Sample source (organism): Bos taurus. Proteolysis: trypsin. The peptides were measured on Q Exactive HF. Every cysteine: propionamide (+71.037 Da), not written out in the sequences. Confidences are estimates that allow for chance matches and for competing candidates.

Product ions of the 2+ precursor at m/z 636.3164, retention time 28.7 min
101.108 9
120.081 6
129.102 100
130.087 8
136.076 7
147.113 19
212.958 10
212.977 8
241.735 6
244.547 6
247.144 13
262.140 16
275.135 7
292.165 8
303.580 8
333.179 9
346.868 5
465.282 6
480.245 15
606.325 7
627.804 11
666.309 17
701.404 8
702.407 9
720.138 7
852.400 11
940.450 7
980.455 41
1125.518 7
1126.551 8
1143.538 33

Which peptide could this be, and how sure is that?
KYGASVGEFADK (99%)

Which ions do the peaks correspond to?
101.108	a1
120.081	F immonium
129.102	y1-H2O
130.087	y1-NH3
136.076	Y immonium
147.113	y1
262.140	y2
275.135	b2-NH3
292.165	b2
333.179	y3
480.245	y4
606.325	b6
627.804	prec-NH3^2+
666.309	y6
852.400	y8
980.455	y10
1125.518	b11
1143.538	y11

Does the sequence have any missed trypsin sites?
The number of missed sites is 1: after K1.

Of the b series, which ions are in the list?
b2, b6 and b11.

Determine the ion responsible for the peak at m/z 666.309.
The peak at m/z 666.309 belongs to y6, i.e. the last 6 residues (GEFADK), charge 1+.